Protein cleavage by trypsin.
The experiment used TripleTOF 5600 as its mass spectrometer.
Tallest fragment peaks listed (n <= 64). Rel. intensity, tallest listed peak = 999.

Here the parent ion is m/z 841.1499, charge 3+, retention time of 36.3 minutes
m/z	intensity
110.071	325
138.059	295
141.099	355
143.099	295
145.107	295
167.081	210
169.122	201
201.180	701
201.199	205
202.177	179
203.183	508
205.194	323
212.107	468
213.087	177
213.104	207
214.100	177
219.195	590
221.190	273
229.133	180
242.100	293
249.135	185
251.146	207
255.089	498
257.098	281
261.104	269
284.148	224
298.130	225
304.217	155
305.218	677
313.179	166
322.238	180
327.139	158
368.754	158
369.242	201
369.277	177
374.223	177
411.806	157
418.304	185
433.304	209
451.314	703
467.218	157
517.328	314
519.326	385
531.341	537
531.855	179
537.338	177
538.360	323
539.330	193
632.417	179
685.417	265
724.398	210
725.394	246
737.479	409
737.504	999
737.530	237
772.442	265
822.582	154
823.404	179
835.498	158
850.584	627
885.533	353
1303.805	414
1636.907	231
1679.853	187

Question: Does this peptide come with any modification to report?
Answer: Modified: yes (an iTRAQ 8-plex tag on the N-terminus, an iTRAQ 8-plex tag on K1 and an iTRAQ 8-plex tag on K14).

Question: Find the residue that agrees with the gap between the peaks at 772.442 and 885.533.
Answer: They sit 113.091 apart, and that matches leucine or isoleucine (L/I) (residue mass 113.084).

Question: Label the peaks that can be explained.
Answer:
  433.304 y1-H2O
  451.314 y1
  531.341 b4++
  538.360 y2
  685.417 y3
  737.504 b1
  772.442 y4
  822.582 a2
  850.584 b2
  885.533 y5
  1303.805 b6
  1636.907 b9

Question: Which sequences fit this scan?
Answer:
1. (+304.21)-K(+304.21)IPNIEMSDLSFSK(+304.21) | 99%